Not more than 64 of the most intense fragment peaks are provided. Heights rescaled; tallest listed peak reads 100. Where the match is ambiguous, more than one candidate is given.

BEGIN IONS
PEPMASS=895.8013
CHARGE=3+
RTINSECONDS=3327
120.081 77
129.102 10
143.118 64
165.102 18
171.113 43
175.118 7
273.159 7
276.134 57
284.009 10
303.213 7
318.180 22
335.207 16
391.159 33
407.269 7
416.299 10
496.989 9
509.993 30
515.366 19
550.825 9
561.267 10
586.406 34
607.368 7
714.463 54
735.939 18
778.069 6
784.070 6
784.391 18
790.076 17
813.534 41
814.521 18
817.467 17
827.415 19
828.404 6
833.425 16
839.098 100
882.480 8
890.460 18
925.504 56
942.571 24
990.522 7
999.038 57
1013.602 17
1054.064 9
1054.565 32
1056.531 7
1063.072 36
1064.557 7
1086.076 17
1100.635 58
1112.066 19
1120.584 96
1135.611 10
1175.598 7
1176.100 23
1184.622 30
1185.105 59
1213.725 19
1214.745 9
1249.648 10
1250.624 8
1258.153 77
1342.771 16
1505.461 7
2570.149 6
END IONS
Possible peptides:
1. AVFQDQFSEYKELSAEVQAVLRK (99%)
PTMs: none
Precursor error: +0.4 ppm
Protein's organism: Homo sapiens
Peaks accounted for: 839.098 [y21^3]; 1120.584 [y19^2]; 1258.153 [y21^2]; 120.081 [imm(F)]; 143.118 [a2]; 1100.635 [y10]; 276.134 [int. FQ]; 999.038 [y17^2]; 925.504 [y16^2]; 714.463 [y6]; 171.113 [b2]; 813.534 [y7]; 1063.072 [y18^2]; 586.406 [y5]; 391.159 [int. FQD]; 1054.565 [y18-NH3^2]; 1184.622 [y20^2]; 942.571 [y8]; 1176.100 [y20-NH3^2]; 318.180 [b3]; 515.366 [y4]; 1213.725 [y11]; 1112.066 [y19-NH3^2]; 735.939 [y13^2]; 1013.602 [y9]; 817.467 [y14^2]; 790.076 [y20^3]; 1342.771 [y12]; 129.102 [y1-H2O]; 561.267 [b5]; 416.299 [y3]; 550.825 [y10^2]; 1054.064 [y18-H2O^2]; 1175.598 [y20-H2O^2]; 990.522 [y17-NH3^2]; 303.213 [y2]; 607.368 [y11^2]; 407.269 [y7^2]

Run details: The biological source of the sample is Homo sapiens. Proteolytic enzyme: trypsin. Fragmentation method: HCD.